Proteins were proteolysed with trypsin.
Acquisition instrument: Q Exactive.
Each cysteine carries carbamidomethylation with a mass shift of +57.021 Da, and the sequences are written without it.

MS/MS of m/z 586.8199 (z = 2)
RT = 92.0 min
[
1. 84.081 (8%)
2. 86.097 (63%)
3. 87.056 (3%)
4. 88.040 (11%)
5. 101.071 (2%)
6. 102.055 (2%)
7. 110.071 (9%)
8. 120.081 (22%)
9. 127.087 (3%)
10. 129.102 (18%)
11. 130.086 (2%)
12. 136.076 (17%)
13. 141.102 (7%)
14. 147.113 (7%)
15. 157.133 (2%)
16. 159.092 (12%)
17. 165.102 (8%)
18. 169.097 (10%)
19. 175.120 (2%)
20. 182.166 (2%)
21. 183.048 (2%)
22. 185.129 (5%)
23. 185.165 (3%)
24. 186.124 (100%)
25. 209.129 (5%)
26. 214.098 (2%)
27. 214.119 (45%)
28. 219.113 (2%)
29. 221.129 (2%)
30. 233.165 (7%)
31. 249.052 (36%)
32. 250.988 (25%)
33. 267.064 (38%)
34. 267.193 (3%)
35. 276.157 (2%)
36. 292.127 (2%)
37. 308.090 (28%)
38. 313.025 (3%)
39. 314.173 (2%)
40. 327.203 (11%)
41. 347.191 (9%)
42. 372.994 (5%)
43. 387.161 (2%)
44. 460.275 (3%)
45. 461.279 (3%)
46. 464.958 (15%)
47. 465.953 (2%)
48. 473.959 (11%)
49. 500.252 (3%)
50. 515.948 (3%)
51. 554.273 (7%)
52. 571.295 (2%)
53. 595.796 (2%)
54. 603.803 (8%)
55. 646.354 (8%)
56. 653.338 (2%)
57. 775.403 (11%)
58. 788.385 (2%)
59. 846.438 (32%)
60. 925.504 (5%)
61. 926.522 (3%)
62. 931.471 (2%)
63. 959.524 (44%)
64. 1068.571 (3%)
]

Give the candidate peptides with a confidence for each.
NVLAEWLAEK, probability 99%

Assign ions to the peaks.
84.081 Imm-K-NH3, 86.097 Imm-L/I, 87.056 a1, 102.055 Imm-E, 129.102 y1-H2O, 130.086 y1-NH3, 147.113 y1, 157.133 internal LA-CO, 159.092 Imm-W, 185.129 internal LA, 186.124 a2, 214.119 b2, 276.157 y2, 314.173 internal LAE, 327.203 b3, 347.191 y3, 460.275 y4, 500.252 internal LAEW, 646.354 y5, 775.403 y6, 846.438 y7, 959.524 y8

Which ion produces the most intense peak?
The peak at m/z 186.124 is the ion a2, which here means the first 2 residues (NV), charge 1+, minus CO.

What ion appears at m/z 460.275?
That peak, m/z 460.275, is y4: the last 4 residues (LAEK), charge 1+.

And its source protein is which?
phosphoglycerate mutase (2,3-diphosphoglycerate-independent) (8034180, B7Q0R0, Ixodes scapularis), residues 312 to 321.

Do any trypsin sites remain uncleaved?
Zero.